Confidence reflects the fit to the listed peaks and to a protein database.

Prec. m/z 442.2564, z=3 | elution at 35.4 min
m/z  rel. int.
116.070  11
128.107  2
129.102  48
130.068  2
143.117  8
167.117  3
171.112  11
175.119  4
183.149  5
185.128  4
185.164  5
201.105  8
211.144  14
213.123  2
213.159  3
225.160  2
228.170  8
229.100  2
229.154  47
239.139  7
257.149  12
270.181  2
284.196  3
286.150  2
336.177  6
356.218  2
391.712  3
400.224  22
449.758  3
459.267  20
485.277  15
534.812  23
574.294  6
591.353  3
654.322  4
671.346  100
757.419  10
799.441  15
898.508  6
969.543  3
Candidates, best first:
  (ac)-TLVAVKPDGVQR | 0.80
  something else | 0.20
Fragment matches: 116.070 is a1 | 143.117 is int. VA-CO | 171.112 is int. VA | 175.119 is y1 | 185.164 is int. LV-CO | 213.159 is int. LV | 228.170 is int. VK | 229.154 is a2 | 239.139 is b2-H2O | 257.149 is b2 | 270.181 is int. VAV | 284.196 is int. LVA | 286.150 is y2-NH3 | 336.177 is y6 2+ | 356.218 is b3 | 391.712 is y7-NH3 2+ | 400.224 is y7 2+ | 449.758 is y8 2+ | 459.267 is y4 | 485.277 is y9 2+ | 534.812 is y10 2+ | 574.294 is y5 | 591.353 is y11 2+ | 654.322 is y6-NH3 | 671.346 is y6 | 799.441 is y7 | 898.508 is y8 | 969.543 is y9

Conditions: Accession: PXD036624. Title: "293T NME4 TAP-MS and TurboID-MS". This sample is of Homo sapiens origin. Conditions of this sample: strain: HEK293T; material: cells; treatment: bait: NME4. Digest: trypsin. Note that the data were acquired on Q Exactive HF with HCD fragmentation.